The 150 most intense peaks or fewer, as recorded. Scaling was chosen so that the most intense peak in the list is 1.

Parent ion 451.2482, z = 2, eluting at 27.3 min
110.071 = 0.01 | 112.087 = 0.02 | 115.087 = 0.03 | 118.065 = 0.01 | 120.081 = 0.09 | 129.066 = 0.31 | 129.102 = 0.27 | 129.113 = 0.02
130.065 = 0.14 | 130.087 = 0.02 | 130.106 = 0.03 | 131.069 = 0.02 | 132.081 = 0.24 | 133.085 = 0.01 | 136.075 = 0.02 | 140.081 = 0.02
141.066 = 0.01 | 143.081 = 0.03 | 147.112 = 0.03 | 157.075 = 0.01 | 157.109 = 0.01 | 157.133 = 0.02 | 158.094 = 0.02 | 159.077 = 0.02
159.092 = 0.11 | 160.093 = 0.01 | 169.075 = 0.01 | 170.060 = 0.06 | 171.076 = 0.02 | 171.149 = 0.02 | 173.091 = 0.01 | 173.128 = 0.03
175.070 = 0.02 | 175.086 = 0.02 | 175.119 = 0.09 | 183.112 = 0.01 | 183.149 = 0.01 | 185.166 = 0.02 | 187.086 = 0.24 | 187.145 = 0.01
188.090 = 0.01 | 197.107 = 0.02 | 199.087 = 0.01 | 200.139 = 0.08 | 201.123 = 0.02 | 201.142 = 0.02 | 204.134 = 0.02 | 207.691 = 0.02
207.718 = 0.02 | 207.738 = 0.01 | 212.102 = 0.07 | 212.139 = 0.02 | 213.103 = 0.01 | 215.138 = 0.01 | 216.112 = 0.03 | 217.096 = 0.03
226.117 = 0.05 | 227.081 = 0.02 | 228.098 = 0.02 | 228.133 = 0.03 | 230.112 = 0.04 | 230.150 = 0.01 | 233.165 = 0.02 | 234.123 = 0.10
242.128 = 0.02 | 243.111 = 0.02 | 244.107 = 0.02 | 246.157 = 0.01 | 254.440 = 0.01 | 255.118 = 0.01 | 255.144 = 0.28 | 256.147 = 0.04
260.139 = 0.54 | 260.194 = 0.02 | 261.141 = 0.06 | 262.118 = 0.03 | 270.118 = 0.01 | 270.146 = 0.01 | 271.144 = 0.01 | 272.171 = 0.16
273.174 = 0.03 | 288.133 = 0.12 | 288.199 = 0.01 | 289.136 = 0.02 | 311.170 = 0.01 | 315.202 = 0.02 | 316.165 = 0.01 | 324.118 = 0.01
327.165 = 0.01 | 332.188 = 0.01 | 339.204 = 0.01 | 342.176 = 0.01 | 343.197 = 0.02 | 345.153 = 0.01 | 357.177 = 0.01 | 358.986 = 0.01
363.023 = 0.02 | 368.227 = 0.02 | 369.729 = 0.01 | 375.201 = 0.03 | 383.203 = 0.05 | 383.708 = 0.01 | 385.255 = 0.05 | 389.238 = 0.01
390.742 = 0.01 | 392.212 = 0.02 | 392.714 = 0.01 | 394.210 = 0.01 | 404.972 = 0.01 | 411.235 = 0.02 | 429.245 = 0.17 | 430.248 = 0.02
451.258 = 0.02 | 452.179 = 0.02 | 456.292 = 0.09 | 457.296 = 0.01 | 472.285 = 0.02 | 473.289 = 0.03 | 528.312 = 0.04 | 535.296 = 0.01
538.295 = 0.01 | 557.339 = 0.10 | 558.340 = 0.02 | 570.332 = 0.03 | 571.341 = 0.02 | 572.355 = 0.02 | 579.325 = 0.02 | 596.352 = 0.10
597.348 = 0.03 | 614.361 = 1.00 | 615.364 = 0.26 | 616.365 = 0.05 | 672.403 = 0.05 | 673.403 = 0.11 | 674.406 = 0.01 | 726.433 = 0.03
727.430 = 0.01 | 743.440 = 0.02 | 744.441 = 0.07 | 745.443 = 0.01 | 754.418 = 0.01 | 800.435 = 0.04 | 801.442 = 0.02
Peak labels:
y1 +R: 175.119
y2 +P: 272.171
y3 +I: 385.255
y4 +A: 456.292
y5 +T: 557.339
y6 +G: 614.361
y7 +W: 800.435
b2 +TW: 288.133
b3 +G: 345.153
y1-H2O: 157.109
y1-NH3: 158.094
y2-NH3: 255.144
y3-NH3: 368.227
y6-H2O: 596.352
y7-NH3++: 392.212
a2: 260.139
int(GT-H2O): 141.066
int(GT): 159.077
int(TA): 173.091
int(GTA-H2O): 212.102
int(WG-CO): 216.112
int(GTA): 230.112
int(WG): 244.107
int(GTAI): 343.197
Imm-R-NH3: 112.087
Imm-R: 129.113
Imm-W: 159.092
Imm-W isotope: 160.093
int(GTA-H2O) isotope: 213.103
y2-NH3 isotope: 256.147
a2 isotope: 261.141
y2 isotope: 273.174
b2 isotope: 289.136
y7-NH3++ isotope: 392.714
y4 isotope: 457.296
y5 isotope: 558.340
y6 isotope: 615.364
y6 2nd isotope: 616.365
y7 isotope: 801.442
Shortlist: {"TWGTAIPR": 0.99}
Modified residues: none
Calculated monoisotopic mass: 900.4818 Da
Explained intensity: 50%
Neutral mass: 900.482 Da
Residues whose order the peaks leave open: none

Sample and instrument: Protein digestion was performed with trypsin. Instrument and fragmentation method: Q Exactive, HCD.